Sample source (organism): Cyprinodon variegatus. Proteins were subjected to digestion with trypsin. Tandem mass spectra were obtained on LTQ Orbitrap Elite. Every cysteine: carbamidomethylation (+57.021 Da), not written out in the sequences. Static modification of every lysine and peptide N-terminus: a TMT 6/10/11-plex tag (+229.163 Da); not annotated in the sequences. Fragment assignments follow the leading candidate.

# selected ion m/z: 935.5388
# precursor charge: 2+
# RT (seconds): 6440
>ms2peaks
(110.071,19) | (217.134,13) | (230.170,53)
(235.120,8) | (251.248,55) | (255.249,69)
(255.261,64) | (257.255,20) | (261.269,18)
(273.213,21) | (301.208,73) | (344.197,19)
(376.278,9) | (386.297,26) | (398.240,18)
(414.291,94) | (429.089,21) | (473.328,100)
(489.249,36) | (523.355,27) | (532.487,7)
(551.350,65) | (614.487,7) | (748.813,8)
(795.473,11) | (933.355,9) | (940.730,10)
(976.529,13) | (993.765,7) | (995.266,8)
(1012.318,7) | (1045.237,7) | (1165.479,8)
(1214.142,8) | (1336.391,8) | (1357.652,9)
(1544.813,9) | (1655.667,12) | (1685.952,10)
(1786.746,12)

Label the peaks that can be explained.
376.28 → y1 +K
473.33 → y2 +P
976.53 → y7
301.21 → b1 +A
414.29 → b2 +L
551.35 → b3 +H
795.47 → b5 +PF
273.21 → a1
386.30 → a2
523.36 → a3
235.12 → int HP
344.20 → int PFV
110.07 → Imm-H
230.17 → tag ion

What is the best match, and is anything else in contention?
- ALHPFVMGSEVPK - 99%

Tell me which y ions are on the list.
y1, y2 and y7.

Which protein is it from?
glutathione transferase (A0A3Q2FE54), residues 117 to 129.